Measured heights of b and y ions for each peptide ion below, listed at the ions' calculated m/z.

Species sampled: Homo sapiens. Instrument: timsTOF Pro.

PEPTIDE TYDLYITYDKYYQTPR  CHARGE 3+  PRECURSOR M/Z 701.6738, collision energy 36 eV
265.118:0.40 (b2)
272.172:0.39 (y2)
380.145:0.41 (b3)
478.253:0.28 (y7^2+)
493.229:0.53 (b4)
501.278:0.13 (y4)
535.767:0.33 (y8^2+)
617.299:0.73 (y9^2+)
664.341:0.36 (y5)
724.364:0.30 (y11^2+)
805.896:0.29 (y12^2+)
827.405:0.52 (y6)
862.438:0.55 (y13^2+)
919.952:1.00 (y14^2+)
955.500:0.24 (y7)
1001.483:0.47 (y15^2+)
1070.526:0.36 (y8)
1233.590:0.22 (y9)
1334.638:0.05 (y10)

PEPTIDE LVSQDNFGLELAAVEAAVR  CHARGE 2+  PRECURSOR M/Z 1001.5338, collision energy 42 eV
213.160:0.63 (b2)
274.187:0.97 (y2)
345.224:0.32 (y3)
416.262:0.80 (y4)
428.250:0.84 (b4)
543.277:0.69 (b5)
545.304:0.91 (y5)
644.373:0.76 (y6)
657.320:0.45 (b6)
715.410:0.86 (y7)
786.447:0.86 (y8)
804.389:1.00 (b7)
861.410:0.61 (b8)
899.531:0.63 (y9)
974.494:0.81 (b9)
1028.573:0.41 (y10)
1103.537:0.73 (b10)
1141.658:0.33 (y11)
1198.679:0.69 (y12)
1216.621:0.67 (b11)
1287.658:0.47 (b12)
1457.763:0.45 (b14)
1459.790:0.53 (y14)
1574.817:0.65 (y15)
1586.806:0.23 (b15)

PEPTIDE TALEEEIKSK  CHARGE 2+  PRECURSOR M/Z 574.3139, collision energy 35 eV
234.145:0.46 (y2)
362.240:0.56 (y3)
415.219:1.00 (b4)
475.324:0.71 (y4)
604.366:0.41 (y5)
673.304:0.56 (b6)
733.409:0.09 (y6)
862.452:0.94 (y7)
975.536:0.25 (y8)

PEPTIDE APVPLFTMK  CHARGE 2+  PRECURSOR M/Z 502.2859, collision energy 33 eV
278.153:0.61 (y2)
379.201:0.29 (y3)
526.269:1.00 (y4)
639.353:0.46 (y5)
736.406:0.72 (y6)
835.475:0.34 (y7)

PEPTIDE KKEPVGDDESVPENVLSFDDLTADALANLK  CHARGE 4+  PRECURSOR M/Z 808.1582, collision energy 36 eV
374.240:0.15 (y3)
386.240:0.15 (b3)
445.277:0.61 (y4)
483.293:0.43 (b4)
543.259:0.64 (b10^2+)
558.361:0.30 (y5)
582.361:0.55 (b5)
592.793:0.92 (b11^2+)
629.398:0.55 (y6)
705.841:0.47 (b13^2+)
744.425:0.43 (y7)
762.862:0.54 (b14^2+)
812.397:0.49 (b15^2+)
815.462:0.58 (y8)
868.939:0.48 (b16^2+)
869.436:0.57 (b8)
912.455:0.58 (b17^2+)
916.510:0.56 (y9)
1085.511:0.34 (b10)
1101.016:0.43 (b20^2+)
1157.558:1.00 (b21^2+)
1184.579:0.35 (b11)
1243.600:0.32 (b23^2+)

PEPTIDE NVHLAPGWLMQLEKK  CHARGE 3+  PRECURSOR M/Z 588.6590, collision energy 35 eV
275.208:0.72 (y2)
345.190:0.83 (b7^2+)
351.178:0.95 (b3)
404.250:0.38 (y3)
464.262:0.98 (b4)
517.334:1.00 (y4)
535.299:0.65 (b5)
615.339:0.87 (y10^2+)
645.393:0.65 (y5)
689.373:0.71 (b7)
776.433:0.71 (y6)
875.452:0.36 (b8)
889.518:0.53 (y7)
988.536:0.60 (b9)
1229.671:0.48 (y10)
1247.635:0.90 (b11)
1300.708:0.48 (y11)

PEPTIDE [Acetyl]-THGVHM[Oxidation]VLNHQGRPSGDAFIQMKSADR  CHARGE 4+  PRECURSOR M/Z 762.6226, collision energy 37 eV
685.325:0.73 (b12^2+)
707.350:0.83 (y6)
811.902:0.90 (b14^2+)
820.377:1.00 (b7)
868.431:0.86 (y16^2+)
941.442:0.96 (b17^2+)
1047.504:0.68 (b9)

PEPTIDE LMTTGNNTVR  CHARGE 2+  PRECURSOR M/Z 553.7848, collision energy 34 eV
489.278:0.49 (y4)
603.321:0.24 (y5)
660.342:0.45 (y6)
761.390:0.64 (y7)
862.438:1.00 (y8)

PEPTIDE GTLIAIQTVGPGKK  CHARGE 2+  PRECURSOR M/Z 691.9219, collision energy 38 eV
272.160:0.75 (b3)
429.282:0.22 (y4)
456.282:0.86 (b5)
486.303:1.00 (y5)
585.372:0.58 (y6)
686.420:0.40 (y7)
697.424:0.47 (b7)
814.478:0.47 (y8)
927.562:0.49 (y9)
998.599:0.68 (y10)
1111.683:0.50 (y11)

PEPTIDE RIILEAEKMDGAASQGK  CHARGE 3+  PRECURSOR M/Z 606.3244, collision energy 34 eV
270.192:0.41 (b2)
496.745:0.57 (y10^2+)
542.813:1.00 (b9^2+)
561.299:0.55 (y6)
600.326:0.25 (b10^2+)
618.321:0.33 (y7)
625.403:0.27 (b5)
628.837:0.64 (b11^2+)
696.440:0.36 (b6)
733.348:0.74 (y8)
825.483:0.31 (b7)
830.932:0.62 (y16^2+)
864.388:0.62 (y9)
992.483:0.11 (y10)
1670.853:0.05 (b16)

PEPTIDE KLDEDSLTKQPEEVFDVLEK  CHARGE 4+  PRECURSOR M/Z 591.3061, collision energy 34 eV
276.155:0.69 (y2)
357.213:0.72 (b3)
389.239:0.81 (y3)
486.256:0.35 (b4)
488.308:0.54 (y4)
579.804:1.00 (b10^2+)
601.283:0.37 (b5)
603.335:0.41 (y5)
628.330:0.60 (b11^2+)
688.315:0.24 (b6)
750.403:0.74 (y6)
801.399:0.53 (b7)
849.472:0.39 (y7)
1030.542:0.27 (b9)
1204.610:0.15 (y10)

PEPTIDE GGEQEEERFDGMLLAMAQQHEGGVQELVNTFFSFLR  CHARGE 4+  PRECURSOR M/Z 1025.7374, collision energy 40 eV
408.724:0.56 (y6^2+)
501.194:0.56 (b5)
522.303:0.56 (y4)
589.241:0.33 (b10^2+)
683.272:0.75 (b12^2+)
739.814:1.00 (b13^2+)
796.357:0.32 (b14^2+)
816.440:0.37 (y6)
831.875:0.49 (b15^2+)
897.395:0.46 (b16^2+)
915.380:0.23 (b8)
917.488:0.33 (y7)
932.914:0.13 (b17^2+)
996.943:0.52 (b18^2+)
1060.972:0.42 (b19^2+)
1062.449:0.22 (b9)
1255.118:0.41 (y22^2+)
1300.579:0.53 (b24^2+)
1535.206:0.45 (b28^2+)